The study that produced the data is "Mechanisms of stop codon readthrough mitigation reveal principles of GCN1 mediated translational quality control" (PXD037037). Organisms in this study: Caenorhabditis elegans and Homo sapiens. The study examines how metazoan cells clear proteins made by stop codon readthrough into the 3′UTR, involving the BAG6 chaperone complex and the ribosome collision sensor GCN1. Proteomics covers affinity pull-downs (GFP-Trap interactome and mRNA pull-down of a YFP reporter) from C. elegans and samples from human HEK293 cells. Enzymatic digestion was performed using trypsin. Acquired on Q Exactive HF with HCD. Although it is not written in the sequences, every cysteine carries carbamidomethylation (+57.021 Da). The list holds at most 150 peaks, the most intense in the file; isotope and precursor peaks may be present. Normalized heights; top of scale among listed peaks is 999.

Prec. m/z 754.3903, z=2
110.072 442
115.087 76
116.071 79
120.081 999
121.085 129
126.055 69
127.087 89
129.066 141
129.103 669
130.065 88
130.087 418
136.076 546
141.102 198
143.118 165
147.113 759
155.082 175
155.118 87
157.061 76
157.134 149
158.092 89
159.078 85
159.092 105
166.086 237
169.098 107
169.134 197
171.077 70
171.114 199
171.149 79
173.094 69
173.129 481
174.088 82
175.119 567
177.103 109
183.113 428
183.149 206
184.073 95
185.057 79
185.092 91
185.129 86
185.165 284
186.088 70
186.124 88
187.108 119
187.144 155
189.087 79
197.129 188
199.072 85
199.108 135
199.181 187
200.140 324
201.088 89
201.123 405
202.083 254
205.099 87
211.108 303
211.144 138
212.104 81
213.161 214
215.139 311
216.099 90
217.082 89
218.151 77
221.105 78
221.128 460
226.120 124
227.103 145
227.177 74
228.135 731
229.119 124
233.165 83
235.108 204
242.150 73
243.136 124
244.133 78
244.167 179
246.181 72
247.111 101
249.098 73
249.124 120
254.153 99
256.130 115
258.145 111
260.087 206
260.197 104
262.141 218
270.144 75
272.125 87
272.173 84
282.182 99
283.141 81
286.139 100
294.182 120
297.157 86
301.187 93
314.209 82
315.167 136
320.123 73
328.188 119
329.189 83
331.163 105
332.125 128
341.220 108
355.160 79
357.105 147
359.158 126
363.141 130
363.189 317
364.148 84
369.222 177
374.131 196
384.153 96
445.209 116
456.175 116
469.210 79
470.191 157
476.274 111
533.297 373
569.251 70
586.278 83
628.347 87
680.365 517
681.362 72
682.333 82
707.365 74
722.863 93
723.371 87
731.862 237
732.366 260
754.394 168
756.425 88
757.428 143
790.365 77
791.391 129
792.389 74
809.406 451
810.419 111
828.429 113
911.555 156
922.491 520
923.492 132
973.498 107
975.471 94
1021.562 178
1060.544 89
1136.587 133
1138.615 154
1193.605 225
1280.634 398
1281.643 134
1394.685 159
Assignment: INSGDVIEFGLTDK
Match confidence: high, 99%
PTMs: none | Calculated mass: 1506.7566 Da | Precursor mass error: +6.3 ppm | Intensity explained: 39% | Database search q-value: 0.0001 | Species: Caenorhabditis elegans | Measured neutral mass: 1506.766 Da | Order taken from the database: none
Assigned peaks:
120.081	immonium F
121.085	immonium F 13C
129.103	y1-H2O
130.087	y1-NH3
147.113	y1
200.140	a2
211.108	b2-NH3
228.135	b2
244.133	y2-H2O
260.087	internal-SGD
262.141	y2
272.125	internal-GDV
297.157	b3-H2O
315.167	b3
328.188	internal-DVI
355.160	b4-NH3
359.158	internal-SGDV
363.189	y3
374.131	internal-NSGD
469.210	b5-H2O
470.191	b5-NH3
476.274	y4
533.297	y5
569.251	b6-NH3
586.278	b6
680.365	y6
791.391	y7-H2O
792.389	y7-H2O 13C
809.406	y7
922.491	y8
923.492	y8 13C
975.471	b9
1021.562	y9
1136.587	y10
1193.605	y11
1280.634	y12
1281.643	y12 13C
1394.685	y13